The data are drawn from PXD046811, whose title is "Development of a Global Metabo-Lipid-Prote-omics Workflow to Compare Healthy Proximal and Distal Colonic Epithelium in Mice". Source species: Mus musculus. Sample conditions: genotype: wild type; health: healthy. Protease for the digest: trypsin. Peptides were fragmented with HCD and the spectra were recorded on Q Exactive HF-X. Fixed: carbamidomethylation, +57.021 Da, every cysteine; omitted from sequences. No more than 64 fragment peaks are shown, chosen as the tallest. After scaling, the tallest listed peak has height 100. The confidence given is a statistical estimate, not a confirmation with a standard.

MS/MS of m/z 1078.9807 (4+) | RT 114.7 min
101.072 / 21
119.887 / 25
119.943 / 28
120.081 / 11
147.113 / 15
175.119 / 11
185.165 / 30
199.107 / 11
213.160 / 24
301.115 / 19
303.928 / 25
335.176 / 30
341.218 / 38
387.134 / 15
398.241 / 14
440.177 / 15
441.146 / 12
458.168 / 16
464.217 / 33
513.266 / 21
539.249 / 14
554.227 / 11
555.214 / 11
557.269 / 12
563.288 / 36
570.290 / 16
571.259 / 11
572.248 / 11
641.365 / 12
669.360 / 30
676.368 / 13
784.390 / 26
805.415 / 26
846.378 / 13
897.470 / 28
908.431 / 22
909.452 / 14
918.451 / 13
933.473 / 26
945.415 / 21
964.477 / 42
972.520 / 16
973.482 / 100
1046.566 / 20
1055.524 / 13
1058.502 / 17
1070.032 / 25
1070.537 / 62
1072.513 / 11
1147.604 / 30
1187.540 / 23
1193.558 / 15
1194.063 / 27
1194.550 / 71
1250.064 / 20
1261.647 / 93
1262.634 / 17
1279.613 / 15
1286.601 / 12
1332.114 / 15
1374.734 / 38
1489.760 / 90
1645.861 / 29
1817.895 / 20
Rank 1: TPNLGYSFETNSGNPFHYFSYGVACSEVEIDCLTGDHK
How sure: 60%
Could also be: another sequence or form (prob. 40%)
Precursor neutral mass: 4311.894 Da
Interpreted peaks: [(120.081, "Imm-F"), (147.113, "y1"), (199.107, "b2"), (539.249, "y5-H2O"), (557.269, "y5"), (945.415, "y8"), (1058.502, "y9"), (1187.540, "y10"), (1286.601, "y11")]
Further peaks fit a co-eluting peptide: VIQGDGVDINTLQEIVEGMK, charge 2, m/z 1079.56; its peaks: b2 213.160, y3 335.176, b3 341.218, b4 398.241, y4 464.217, b5 513.266, y5 563.288, b6 570.290, b7 669.360, y6 676.368, b8 784.390, y7 805.415, b9 897.470, y8 933.473, y10 1147.604, y11 1261.647, y12 1374.734, y13 1489.760, y15 1645.861, y17 1817.895